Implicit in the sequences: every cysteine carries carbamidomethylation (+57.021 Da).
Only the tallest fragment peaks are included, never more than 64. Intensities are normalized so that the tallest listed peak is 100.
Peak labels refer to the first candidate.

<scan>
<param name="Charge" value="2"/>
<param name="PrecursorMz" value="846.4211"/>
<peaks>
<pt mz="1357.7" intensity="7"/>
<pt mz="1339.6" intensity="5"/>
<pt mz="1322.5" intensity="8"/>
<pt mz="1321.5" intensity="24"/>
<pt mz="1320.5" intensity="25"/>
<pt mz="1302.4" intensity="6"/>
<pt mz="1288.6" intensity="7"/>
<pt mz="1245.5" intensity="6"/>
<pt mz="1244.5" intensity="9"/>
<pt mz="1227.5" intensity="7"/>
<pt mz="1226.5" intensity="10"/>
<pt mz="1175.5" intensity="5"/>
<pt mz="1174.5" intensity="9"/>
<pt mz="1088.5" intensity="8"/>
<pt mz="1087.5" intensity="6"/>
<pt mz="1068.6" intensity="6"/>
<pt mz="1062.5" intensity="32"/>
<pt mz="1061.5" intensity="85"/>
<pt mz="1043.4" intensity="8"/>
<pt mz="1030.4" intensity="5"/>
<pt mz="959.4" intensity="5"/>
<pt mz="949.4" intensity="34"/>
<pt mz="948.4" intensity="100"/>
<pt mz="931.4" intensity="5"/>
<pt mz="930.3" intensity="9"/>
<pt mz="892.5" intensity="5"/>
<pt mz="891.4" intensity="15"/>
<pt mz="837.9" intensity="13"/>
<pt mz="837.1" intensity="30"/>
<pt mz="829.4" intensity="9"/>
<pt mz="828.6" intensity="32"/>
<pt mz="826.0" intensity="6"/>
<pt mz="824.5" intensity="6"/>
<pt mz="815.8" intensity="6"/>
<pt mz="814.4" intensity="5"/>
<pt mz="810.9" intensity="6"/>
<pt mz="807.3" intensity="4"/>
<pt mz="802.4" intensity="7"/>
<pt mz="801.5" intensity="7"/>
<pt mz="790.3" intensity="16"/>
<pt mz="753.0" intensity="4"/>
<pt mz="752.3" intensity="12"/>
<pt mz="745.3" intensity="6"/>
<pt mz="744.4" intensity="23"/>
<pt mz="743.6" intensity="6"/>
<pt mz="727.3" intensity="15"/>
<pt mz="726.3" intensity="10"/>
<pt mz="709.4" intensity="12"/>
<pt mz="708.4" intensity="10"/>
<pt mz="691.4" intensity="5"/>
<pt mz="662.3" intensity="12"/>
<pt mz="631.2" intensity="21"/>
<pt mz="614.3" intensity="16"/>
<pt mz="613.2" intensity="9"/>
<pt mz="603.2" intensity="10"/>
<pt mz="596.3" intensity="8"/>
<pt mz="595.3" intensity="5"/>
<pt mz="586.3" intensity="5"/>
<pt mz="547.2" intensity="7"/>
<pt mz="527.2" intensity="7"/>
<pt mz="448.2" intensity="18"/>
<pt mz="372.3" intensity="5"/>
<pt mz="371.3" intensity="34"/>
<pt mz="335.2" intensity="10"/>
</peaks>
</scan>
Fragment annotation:
335.2: y2
448.2: y3
547.2: y4
603.2: a6
613.2: b6-18
614.3: b6-17
631.2: b6
662.3: y5
726.3: b7-18
727.3: b7-17
744.4: b7
745.3: b7 M+1
752.3: y13^2
790.3: y6
801.5: b8
837.1: prec-18^2
891.4: y7
892.5: y7 M+1
930.3: y8-18
948.4: y8
949.4: y8 M+1
1030.4: b10
1043.4: y9-18
1061.5: y9
1062.5: y9 M+1
1174.5: y10
1175.5: y10 M+1
1226.5: b12-18
1244.5: b12
1245.5: b12 M+1
1288.6: y11
1339.6: b13-18
1357.7: b13
Assignment: TSSQNILGTQDVICR
P(correct): 99%
Mods: only the fixed ones; Chemical formula: C68H118N22O26S; Theoretical neutral mass: 1690.8308 Da; Explained intensity: 66%; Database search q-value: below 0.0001

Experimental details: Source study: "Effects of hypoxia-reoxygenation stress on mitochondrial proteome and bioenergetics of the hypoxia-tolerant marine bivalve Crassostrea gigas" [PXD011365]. Taxonomy: Magallana gigas. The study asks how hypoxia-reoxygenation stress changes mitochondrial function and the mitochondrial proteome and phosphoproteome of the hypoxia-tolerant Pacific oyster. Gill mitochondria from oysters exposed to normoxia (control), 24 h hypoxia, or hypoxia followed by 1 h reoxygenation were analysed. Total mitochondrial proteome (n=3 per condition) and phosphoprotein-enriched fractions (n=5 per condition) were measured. Sample conditions: material: gill mitochondria; extract: phosphoprotein-enriched mitochondrial proteins. Cleaved with trypsin. Fragment masses are of low resolution, good to about 0.5 m/z.